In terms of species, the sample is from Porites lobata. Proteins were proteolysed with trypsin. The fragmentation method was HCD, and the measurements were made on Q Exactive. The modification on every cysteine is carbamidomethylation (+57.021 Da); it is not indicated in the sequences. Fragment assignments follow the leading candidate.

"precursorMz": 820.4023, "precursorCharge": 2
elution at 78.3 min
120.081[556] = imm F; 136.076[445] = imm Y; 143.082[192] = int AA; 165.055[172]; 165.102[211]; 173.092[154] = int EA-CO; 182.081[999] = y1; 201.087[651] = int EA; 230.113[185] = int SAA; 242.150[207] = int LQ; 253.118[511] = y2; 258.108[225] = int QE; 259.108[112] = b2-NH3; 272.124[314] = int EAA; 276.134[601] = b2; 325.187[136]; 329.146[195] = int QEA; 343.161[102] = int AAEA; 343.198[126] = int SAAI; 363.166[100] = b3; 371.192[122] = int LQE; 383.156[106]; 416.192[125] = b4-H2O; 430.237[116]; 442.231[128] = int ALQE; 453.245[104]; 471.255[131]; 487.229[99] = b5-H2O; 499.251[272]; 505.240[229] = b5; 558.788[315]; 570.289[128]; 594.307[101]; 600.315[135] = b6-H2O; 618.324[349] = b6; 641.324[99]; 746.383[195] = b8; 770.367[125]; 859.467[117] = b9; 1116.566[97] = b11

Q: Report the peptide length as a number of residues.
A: Residues: 16.

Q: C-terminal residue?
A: The residue is tyrosine (Y).

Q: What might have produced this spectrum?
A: FQSAAIGALQEAAEAY
ID confidence: confident, 99%

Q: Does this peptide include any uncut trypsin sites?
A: None were missed.

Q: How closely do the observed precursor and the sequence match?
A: Calculation gives m/z 820.4018, hence an error of +0.7 ppm.

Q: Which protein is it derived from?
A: Isocitrate dehydrogenase [NAD] subunit, mitochondrial (PLOB_00003843, A0ABN8Q9E7), residues 85 to 100.

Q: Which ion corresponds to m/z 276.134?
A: The peak at m/z 276.134 is b2: the first 2 residues (FQ), charge 1+.